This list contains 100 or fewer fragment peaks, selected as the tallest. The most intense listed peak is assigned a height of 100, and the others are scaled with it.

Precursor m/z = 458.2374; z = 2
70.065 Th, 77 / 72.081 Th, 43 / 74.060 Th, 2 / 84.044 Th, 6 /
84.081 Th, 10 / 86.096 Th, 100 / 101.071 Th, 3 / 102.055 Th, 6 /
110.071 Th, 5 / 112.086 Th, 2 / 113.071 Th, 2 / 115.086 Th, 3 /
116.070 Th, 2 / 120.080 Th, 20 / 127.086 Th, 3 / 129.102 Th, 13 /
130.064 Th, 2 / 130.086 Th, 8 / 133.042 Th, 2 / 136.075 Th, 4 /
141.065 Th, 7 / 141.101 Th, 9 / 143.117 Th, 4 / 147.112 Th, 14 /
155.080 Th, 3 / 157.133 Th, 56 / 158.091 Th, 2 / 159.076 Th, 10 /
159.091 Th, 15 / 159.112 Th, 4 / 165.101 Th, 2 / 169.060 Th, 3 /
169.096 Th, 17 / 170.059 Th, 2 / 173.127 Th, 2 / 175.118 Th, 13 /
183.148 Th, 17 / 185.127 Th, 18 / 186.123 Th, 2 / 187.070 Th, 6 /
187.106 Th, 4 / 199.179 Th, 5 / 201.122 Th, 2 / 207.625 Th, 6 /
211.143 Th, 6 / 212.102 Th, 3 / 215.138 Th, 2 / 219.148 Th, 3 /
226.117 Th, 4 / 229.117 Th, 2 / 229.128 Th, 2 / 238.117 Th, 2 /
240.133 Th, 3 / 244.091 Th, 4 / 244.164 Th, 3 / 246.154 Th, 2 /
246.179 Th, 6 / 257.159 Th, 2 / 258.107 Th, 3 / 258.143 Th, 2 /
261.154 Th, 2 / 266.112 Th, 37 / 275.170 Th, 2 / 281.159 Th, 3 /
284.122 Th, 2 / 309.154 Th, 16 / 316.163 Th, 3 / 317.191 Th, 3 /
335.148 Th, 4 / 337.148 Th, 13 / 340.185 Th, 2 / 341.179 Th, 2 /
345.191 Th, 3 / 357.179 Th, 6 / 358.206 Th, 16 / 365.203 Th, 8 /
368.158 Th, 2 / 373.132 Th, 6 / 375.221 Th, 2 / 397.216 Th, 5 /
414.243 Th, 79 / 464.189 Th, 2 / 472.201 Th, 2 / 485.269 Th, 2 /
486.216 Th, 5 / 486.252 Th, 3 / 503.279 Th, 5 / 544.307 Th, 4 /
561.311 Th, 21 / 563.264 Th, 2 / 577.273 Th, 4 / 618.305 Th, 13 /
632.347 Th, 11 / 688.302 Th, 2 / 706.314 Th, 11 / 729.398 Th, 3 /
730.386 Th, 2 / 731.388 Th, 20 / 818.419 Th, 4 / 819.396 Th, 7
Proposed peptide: EGPAFPAAR
Assignment confidence: 0.99
Modifications: none | Calculated monoisotopic mass: 914.4610 Da | Error: -0.8 ppm | Matched intensity: 38% | Backbone bonds with an ion: 7 of 8 | Protein: 6-phosphogluconolactonase (PGLS, A0A671XR35) | Residues: 212-220 | Neutral mass: 914.460 Da
Ions assigned:
imm(P): 70.07
imm(E-H2O): 84.04
a1: 102.06
imm(R-NH3): 112.09
imm(F): 120.08
y1-NH3: 158.09
a2: 159.08
b2-H2O: 169.06
y1: 175.12
b2: 187.07
y4^2: 207.63
internal-GPA: 226.12
y2-NH3: 229.13
internal-PAA: 240.13
y2: 246.15
b3-H2O: 266.11
y5^2: 281.16
b3: 284.12
internal-PAF: 316.16
y3: 317.19
b4-H2O: 337.15
y7^2: 365.20
y4-NH3: 397.22
y4: 414.24
y5: 561.31
y6: 632.35
y7: 729.40

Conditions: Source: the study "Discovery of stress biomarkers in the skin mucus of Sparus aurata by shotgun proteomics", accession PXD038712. The sample analysed here came from Sparus aurata. Conditions of this sample: material: skin mucus; treatment: hypoxia. Proteolytic enzyme: trypsin. Spectrometer: Q Exactive.